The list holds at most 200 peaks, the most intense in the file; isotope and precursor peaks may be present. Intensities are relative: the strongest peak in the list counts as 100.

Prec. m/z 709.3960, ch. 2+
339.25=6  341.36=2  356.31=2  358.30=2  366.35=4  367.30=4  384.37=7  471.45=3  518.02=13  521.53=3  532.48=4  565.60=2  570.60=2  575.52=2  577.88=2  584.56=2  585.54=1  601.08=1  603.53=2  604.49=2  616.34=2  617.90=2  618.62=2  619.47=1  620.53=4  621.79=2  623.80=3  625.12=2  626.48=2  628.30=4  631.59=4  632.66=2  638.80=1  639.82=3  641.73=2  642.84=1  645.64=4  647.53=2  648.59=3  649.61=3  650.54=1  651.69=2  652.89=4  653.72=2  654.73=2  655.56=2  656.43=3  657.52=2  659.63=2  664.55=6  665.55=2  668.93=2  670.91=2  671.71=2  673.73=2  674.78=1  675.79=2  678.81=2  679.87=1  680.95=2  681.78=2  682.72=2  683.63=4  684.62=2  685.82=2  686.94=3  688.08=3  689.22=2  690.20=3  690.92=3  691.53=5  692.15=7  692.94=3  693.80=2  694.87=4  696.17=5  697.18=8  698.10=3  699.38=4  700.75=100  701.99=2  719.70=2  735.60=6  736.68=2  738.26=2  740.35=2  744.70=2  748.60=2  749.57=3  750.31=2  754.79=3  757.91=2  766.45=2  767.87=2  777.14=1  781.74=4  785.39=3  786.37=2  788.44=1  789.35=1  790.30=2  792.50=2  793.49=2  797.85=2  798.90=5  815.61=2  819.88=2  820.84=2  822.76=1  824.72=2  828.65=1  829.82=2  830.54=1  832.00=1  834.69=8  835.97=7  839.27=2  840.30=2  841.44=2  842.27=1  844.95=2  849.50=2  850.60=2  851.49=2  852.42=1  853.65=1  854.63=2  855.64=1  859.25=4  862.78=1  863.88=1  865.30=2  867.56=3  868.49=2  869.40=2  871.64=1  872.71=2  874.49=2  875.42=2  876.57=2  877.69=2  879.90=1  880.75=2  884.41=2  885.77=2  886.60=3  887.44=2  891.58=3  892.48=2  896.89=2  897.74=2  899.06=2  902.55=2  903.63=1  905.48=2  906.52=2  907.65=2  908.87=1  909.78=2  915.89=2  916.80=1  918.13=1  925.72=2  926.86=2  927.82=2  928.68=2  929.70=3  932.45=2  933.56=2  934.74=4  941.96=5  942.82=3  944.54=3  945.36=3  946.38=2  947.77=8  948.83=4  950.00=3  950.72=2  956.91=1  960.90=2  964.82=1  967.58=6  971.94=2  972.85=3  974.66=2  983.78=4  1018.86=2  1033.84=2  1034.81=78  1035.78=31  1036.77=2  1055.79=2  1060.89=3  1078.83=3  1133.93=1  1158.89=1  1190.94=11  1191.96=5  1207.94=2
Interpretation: QVGVPSMVVFLNK (confidence 95%)
Explained intensity: 37%
Bond coverage: 6 of 12
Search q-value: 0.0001
Labelled peaks: parent-18^2 = 700.75, y9 = 1034.81, y9 13C = 1035.78, y9^2 = 518.02, y11 = 1190.94, b4 = 384.37, y11 13C = 1191.96, y5 = 620.53, b4-18 = 366.35, y4 = 521.53, b9 = 897.74, y7 = 850.60, y6 = 719.70

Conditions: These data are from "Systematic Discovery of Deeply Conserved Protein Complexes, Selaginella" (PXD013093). Sample organism: Selaginella moellendorffii. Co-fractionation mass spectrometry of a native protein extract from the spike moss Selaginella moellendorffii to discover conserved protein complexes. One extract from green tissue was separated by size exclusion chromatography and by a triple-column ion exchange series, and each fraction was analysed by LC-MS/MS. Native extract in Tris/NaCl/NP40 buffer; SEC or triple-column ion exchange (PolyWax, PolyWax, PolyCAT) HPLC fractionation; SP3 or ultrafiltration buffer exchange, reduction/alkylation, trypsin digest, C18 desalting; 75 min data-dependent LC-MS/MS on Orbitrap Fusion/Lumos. Conditions of this sample: run type: fraction series; material: green tissue; extract: native protein extract, size exclusion chromatography; fraction: SEC fraction 20. The proteins underwent trypsin digestion. Instrument: Orbitrap Fusion Lumos. Fragments were measured at unit resolution, so match them within 0.5 m/z.